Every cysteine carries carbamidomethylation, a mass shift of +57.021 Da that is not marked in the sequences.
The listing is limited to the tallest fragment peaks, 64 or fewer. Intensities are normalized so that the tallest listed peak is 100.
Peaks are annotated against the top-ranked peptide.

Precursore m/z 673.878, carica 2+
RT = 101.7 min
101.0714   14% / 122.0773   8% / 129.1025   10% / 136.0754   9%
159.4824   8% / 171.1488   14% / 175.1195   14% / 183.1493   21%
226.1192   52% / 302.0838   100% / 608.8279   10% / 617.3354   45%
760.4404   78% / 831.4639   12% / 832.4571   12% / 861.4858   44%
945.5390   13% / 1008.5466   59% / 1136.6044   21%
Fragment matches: y1 = 175.1195, y6 = 760.4404, y7 = 861.4858, y8 = 1008.5466, y9 = 1136.6044, y10^2 = 617.3354, y10-NH3^2 = 608.8279, a2 = 183.1493, internal-PQ = 226.1192, immonium Q = 101.0714
Peptide candidates:
- LPQFTPEIFVR (prob. 99%)
Mods: none | Formula: C65H99N15O16 | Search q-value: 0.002 | Taxon: Liquorilactobacillus hordei

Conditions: Experimental condition: organism: Liquorilactobacillus hordei; strain: TMW 1.1822; material: whole culture cells; treatment: none (single culture); time: 10 hour; medium: water kefir medium. Proteins were proteolysed with trypsin. Acquisition: HCD on Q Exactive HF.